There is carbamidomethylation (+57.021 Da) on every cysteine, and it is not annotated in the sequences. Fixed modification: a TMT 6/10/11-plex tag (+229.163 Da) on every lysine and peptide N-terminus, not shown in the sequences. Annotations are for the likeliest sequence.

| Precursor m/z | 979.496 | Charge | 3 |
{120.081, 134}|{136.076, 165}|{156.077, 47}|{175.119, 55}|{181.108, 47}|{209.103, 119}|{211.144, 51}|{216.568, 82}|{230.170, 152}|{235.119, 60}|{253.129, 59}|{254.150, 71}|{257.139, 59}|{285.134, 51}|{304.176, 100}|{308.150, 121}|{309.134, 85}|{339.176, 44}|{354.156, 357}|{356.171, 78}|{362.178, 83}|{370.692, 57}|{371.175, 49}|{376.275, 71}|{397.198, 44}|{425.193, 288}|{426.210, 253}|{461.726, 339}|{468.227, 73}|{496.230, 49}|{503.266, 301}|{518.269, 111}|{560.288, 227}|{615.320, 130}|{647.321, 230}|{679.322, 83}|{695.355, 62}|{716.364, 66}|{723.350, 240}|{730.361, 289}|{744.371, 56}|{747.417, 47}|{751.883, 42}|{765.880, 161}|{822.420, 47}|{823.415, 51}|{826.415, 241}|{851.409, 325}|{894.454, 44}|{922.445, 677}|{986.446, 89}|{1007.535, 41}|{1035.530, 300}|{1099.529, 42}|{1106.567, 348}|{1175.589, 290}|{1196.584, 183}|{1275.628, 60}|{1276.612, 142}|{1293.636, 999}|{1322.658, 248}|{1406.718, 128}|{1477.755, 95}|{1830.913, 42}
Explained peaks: y1+ +R = 175.119, y5+ = 518.269, y6+ +P = 615.320, y8+ +PN = 826.415, y9+ +C = 986.446, y10+ +L = 1099.529, y11+ +P = 1196.584, y12+ +P = 1293.636, y12++ = 647.321, y13+ +L = 1406.718, y14+ +A = 1477.755, y17+ +S(-18.01)FH = 1830.913, b3+ +SAD = 503.266, b4+ +G = 560.288, b5+ +Y = 723.350, b6+ +Q = 851.409, b7+ +A = 922.445, b8+ +I = 1035.530, b9+ +A = 1106.567, b10+ +S(-18.01) = 1175.589, b11+ +F = 1322.658, b12++ +H = 730.361, b13++ +A = 765.880, b14++ +L = 822.420, y12-H2O+ = 1275.628, y12-NH3+ = 1276.612, y13-NH3++ = 695.355, a6+ = 823.415, a7+ = 894.454, a8+ = 1007.535, HA-CO internal = 181.108, HA internal = 209.103, LP internal = 211.144, IAS(-18.01) internal = 254.150, FH-CO internal = 257.139, FH internal = 285.134, S(-18.01)FH internal = 354.156, FHA internal = 356.171, PLC internal = 371.175, AS(-18.01)FH internal = 425.193, PPLC internal = 468.227, PPLCPN internal = 679.322, immonium F = 120.081, immonium Y = 136.076, cleaved tag = 230.170
Putative peptide: SADGYQAIAS(-18.01)FHALPPLCPNPSAANR
ID confidence: 90%
PTMs: dehydration on S10 | Monoisotopic mass: 2935.4602 Da | Explained intensity: 82% | From protein: Hemocyanin type 1 (A0A7R6RYX0) | Residues: 1712-1737

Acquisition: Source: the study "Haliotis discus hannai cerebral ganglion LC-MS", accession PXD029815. Derived from Haliotis discus hannai. Recorded for this sample: run type: fraction series; material: cerebral ganglion; time of day: 00:00 (group D) and 12:00 (group L) mixed in TMT set. The digestion used trypsin. Measured on LTQ FT (HCD).